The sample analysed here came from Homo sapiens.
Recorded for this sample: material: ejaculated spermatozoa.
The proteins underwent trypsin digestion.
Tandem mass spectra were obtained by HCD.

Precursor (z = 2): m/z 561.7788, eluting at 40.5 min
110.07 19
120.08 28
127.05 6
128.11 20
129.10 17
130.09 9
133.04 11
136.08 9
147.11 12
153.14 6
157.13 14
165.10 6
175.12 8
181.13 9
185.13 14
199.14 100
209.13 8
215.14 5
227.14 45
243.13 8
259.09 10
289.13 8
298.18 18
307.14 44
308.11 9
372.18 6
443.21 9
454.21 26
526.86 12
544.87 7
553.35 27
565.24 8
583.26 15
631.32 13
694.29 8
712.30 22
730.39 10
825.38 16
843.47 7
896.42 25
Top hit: (+42.01)-ALAIEEFC(+57.02)K
How sure: confident
Formula: C50H79N11O16S
Precursor error: +0.3 ppm
Explained intensity: 76%
Cleavages seen: 7 of 8
From protein: Palmitoyl-protein thioesterase ABHD10, mitochondrial (ABHD10, Q9NUJ1)
Location: 93-101
Organism: Homo sapiens
Matched peaks: 147.11 -> y1, 307.14 -> y2, 454.21 -> y3, 583.26 -> y4, 712.30 -> y5, 825.38 -> y6, 896.42 -> y7, 227.14 -> b2, 298.18 -> b3, 129.10 -> y1-H2O, 130.09 -> y1-NH3, 289.13 -> y2-H2O, 565.24 -> y4-H2O, 694.29 -> y5-H2O, 209.13 -> b2-H2O, 199.14 -> a2, 157.13 -> int. LA-CO, 185.13 -> int. LA, 215.14 -> int. IE-CO, 243.13 -> int. IE, 259.09 -> int. EE, 308.11 -> int. FC(+57.02), 372.18 -> int. IEE, 443.21 -> int. AIEE, 120.08 -> F immonium, 133.04 -> C(cam) immonium